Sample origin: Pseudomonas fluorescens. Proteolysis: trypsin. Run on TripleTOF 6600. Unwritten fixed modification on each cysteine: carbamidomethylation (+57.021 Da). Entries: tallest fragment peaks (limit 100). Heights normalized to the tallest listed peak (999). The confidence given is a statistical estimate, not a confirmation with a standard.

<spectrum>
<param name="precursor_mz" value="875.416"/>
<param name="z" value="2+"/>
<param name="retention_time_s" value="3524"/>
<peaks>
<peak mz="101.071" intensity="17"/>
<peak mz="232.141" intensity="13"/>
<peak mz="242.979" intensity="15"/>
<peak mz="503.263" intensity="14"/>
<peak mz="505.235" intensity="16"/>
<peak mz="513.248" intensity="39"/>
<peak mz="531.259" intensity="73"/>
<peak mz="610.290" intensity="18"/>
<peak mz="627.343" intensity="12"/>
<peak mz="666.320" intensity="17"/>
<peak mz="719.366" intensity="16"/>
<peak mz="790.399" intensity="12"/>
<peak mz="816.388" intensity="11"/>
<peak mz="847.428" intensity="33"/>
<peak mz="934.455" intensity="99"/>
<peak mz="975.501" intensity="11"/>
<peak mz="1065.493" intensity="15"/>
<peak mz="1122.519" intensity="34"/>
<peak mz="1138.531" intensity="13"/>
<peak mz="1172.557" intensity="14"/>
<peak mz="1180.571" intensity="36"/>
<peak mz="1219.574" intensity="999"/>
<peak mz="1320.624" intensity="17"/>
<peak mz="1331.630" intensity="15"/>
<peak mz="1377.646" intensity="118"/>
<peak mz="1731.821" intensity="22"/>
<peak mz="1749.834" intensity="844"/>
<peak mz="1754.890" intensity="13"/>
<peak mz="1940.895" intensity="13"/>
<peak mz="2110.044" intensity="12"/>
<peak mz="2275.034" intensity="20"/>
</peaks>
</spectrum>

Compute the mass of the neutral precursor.
The calculation (m/z − 1.00728) × 2 returns 1748.817 Da.

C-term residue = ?
The residue is arginine (R).

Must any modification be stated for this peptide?
None to report.

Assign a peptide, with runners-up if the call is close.
1. MLQGTPGMSGATITGDGR | high, 99%

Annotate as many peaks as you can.
101.071 Q immonium, 232.141 y2, 503.263 a5, 505.235 y5, 513.248 b5-H2O, 531.259 b5, 610.290 y13++, 719.366 y7, 790.399 y8, 847.428 y9, 934.455 y10, 1065.493 y11, 1122.519 y12, 1219.574 y13, 1320.624 y14, 1377.646 y15, 1749.834 precursor

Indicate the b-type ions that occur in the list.
b5.

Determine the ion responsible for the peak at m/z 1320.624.
The peak at m/z 1320.624 is assigned to y14, which represents the last 14 residues (TPGMSGATITGDGR), charge 1+.